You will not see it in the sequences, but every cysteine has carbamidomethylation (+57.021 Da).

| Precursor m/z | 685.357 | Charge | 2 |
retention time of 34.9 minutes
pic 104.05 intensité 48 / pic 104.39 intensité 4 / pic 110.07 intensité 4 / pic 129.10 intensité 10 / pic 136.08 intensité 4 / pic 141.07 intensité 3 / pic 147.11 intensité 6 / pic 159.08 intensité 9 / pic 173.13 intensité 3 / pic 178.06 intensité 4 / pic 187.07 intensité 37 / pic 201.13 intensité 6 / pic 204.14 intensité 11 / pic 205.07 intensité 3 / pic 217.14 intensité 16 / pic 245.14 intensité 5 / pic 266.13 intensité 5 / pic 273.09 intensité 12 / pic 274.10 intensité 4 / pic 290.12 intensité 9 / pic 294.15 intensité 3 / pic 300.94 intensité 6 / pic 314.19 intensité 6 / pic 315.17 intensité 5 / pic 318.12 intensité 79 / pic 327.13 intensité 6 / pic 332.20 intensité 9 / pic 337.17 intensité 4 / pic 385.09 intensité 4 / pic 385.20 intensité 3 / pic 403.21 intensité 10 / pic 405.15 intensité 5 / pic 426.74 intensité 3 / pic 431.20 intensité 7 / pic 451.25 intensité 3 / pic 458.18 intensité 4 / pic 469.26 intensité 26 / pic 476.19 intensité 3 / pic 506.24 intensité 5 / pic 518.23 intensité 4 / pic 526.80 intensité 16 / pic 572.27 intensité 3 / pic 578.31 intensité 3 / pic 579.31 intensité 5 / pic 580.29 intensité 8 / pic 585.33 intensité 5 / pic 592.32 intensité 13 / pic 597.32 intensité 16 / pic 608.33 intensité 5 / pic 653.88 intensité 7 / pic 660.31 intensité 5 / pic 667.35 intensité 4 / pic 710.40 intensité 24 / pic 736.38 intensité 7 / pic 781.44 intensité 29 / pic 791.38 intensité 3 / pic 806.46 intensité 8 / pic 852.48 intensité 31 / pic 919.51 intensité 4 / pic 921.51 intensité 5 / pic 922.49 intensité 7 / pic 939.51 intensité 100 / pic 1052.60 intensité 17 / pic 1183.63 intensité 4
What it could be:
1) GEMISAAIQHQGK | 0.99
Modifications: none
Calculated monoisotopic mass: 1368.6820 Da
Matched intensity: 82%
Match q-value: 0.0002
Protein match: Glycine--tRNA ligase beta subunit (glyS, A0AAW9K0B3)
Fragment annotation:
- M immonium, 104.05
- H immonium, 110.07
- y1-H2O, 129.10
- y1, 147.11
- a2, 159.08
- int IS-CO, 173.13
- b2, 187.07
- int IS, 201.13
- y2, 204.14
- int MI-CO, 217.14
- int MI, 245.14
- int QH, 266.13
- a3, 290.12
- y3-H2O, 314.19
- y3-NH3, 315.17
- b3, 318.12
- y3, 332.20
- a4, 403.21
- y8++, 426.74
- b4, 431.20
- y4-H2O, 451.25
- y4, 469.26
- b5, 518.23
- y10++, 526.80
- y5-NH3, 580.29
- y11++, 592.32
- y5, 597.32
- b7, 660.31
- y6, 710.40
- y7, 781.44
- y8, 852.48
- y9-H2O, 921.51
- y9-NH3, 922.49
- y9, 939.51
- y10, 1052.60
- y11, 1183.63

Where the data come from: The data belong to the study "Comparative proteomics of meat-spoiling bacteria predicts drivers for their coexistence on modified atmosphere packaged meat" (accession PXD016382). Sample conditions: material: bacterial cells; medium: meat simulation medium; time: exponential growth phase. Peptides were generated by digestion with trypsin. Recorded with HCD fragmentation (instrument: Q Exactive HF-X).